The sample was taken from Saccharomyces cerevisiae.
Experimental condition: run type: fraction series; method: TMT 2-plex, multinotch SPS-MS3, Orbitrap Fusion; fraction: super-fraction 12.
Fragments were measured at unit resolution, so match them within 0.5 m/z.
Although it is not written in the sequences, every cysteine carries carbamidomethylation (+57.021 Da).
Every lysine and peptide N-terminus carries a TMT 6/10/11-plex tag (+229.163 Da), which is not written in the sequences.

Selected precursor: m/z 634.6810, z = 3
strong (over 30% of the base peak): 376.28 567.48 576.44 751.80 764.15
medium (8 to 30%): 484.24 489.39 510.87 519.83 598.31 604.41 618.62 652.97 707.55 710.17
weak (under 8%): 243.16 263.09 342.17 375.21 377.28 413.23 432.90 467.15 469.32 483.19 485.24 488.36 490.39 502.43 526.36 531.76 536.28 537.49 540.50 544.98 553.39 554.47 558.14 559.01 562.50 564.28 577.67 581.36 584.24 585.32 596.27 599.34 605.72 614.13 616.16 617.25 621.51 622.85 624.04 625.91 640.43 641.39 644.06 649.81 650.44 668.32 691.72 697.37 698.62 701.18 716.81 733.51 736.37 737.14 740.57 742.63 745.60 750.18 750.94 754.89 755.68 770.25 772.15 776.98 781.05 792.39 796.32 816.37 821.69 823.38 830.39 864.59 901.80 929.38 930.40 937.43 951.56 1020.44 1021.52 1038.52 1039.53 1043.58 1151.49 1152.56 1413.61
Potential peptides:
* LSRT[Phospho]PSLSNFNK: possible
* LS[Phospho]RTPSLSNFNK: unlikely
Too few site-determining ions to place the modification firmly.
Protein match: SET domain-containing protein 3 (SET3, P36124); Position in protein: 679-690; Precursor neutral mass: 1901.021 Da
Fragment matches (first sequence):
  751.80 y4
  567.48 b8-H2O++
  376.28 y1
  576.44 b8++
  764.15 b11++
  519.83 y7++
  484.24 b7-H3PO4++
  510.87 y7-H2O++
  1151.49 b8
  1038.52 y7
  864.59 b5
  377.28 y1 13C
  733.51 y4-H2O
  737.14 y10++
  432.90 b5++
  1152.56 b8 13C
  1039.53 y7 13C